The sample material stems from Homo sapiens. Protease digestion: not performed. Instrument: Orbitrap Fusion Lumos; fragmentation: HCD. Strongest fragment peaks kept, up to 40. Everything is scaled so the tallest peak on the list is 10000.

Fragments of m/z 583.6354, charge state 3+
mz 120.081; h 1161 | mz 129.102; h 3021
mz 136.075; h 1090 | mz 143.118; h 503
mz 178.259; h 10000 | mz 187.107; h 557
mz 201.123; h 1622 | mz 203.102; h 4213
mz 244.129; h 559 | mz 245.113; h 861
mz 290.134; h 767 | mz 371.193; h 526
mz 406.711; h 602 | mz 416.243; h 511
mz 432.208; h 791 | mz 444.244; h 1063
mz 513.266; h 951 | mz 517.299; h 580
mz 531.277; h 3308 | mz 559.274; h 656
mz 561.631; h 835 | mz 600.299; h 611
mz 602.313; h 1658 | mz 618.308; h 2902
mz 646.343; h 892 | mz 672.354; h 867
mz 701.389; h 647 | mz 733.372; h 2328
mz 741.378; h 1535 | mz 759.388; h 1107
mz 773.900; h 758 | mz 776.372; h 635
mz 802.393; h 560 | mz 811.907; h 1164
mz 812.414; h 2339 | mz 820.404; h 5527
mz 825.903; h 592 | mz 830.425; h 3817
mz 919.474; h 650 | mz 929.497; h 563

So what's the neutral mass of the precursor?
The calculation (m/z − 1.00728) × 3 returns 1747.884 Da.

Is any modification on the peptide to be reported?
No, none to report.

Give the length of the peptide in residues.
A total of 17 residues.

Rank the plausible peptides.
1. DIKDSISAVSSEKVSPS | 99%

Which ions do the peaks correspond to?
{"820.404": "y8", "203.102": "y2", "830.425": "b8", "531.277": "a5", "812.414": "b8-H2O", "733.372": "y7", "201.123": "a2", "741.378": "b7-H2O", "759.388": "b7", "444.244": "int. IKDS", "646.343": "y6", "672.354": "b6", "432.208": "int. SSEK", "290.134": "y3", "773.900": "b15++", "559.274": "b5", "919.474": "y9", "406.711": "b8-H2O++", "517.299": "y5", "929.497": "b9", "802.393": "y8-H2O", "244.129": "int. KD", "187.107": "int. VS", "371.193": "y4-H2O"}

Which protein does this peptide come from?
Microtubule-associated protein 1B (MAP1B, P46821), residues 1238 to 1254.

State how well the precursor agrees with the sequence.
Theoretical m/z 583.6353; mass error +0.2 ppm.